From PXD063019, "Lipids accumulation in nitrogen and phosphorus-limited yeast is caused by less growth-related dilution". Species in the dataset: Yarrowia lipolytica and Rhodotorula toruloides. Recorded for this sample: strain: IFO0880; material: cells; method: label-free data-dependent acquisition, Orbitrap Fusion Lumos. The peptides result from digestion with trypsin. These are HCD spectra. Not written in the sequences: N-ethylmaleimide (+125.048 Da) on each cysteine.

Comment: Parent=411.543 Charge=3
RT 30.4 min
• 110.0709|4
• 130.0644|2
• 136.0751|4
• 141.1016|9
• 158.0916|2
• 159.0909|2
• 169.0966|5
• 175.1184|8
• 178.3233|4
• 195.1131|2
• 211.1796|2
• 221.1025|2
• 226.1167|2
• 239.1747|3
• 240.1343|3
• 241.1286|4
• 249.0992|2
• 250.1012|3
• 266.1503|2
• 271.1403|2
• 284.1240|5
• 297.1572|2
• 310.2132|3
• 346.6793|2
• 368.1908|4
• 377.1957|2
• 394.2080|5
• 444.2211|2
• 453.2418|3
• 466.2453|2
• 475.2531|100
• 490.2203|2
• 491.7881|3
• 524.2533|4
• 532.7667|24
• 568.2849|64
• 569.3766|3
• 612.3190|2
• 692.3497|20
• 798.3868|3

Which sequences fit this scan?
- PADTRPAWYR, probability 99%

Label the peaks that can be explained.
mz,ion
136.0751,imm(Y)
141.1016,a2
158.0916,y1-NH3
159.0909,imm(W)
169.0966,b2
175.1184,y1
271.1403,b5²⁺
284.1240,b3
346.6793,y5²⁺
444.2211,internal-ADTR
466.2453,y7-H2O²⁺
475.2531,y7²⁺
532.7667,y8²⁺
568.2849,y9²⁺
692.3497,y5

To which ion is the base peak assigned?
That's y7²⁺ at m/z 475.2531, in other words the last 7 residues (TRPAWYR), charge 2+.

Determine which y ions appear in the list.
y1, y5, y7, y8 and y9.

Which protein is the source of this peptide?
RHTO0S12e01904g1_1 (RHTO0S_12e01904g, A0A061B8J4, Rhodotorula toruloides), residues 27 to 36 (not unique: other genes encoding it, 1).